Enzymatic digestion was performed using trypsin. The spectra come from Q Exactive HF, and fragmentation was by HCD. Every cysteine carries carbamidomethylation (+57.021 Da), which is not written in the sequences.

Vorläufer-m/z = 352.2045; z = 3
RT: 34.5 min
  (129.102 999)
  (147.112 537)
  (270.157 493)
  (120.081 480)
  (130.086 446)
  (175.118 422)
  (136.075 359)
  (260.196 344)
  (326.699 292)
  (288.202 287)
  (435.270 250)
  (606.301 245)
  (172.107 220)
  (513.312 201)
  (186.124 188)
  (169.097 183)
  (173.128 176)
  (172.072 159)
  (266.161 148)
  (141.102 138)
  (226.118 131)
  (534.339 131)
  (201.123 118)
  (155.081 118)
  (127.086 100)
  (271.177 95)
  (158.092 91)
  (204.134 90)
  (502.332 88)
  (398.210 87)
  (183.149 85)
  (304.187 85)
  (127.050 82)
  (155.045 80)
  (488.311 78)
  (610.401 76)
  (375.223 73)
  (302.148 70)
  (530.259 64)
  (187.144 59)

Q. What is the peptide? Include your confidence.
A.
#1 HKPGFLDLK (confidence 99%)

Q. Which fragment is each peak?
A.
  120.08 immonium F
  129.10 y1-H2O
  130.09 y1-NH3
  147.11 y1
  260.20 y2
  266.16 b2
  302.15 int(PGF)
  375.22 y3
  398.21 b7(2+)
  488.31 y4
  530.26 int(PGFLD)

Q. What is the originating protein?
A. Talin-2 (Tln2, Q71LX4), residues 257 to 265.

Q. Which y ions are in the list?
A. y1, y2, y3 and y4.

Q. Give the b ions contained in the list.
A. b2 and b7.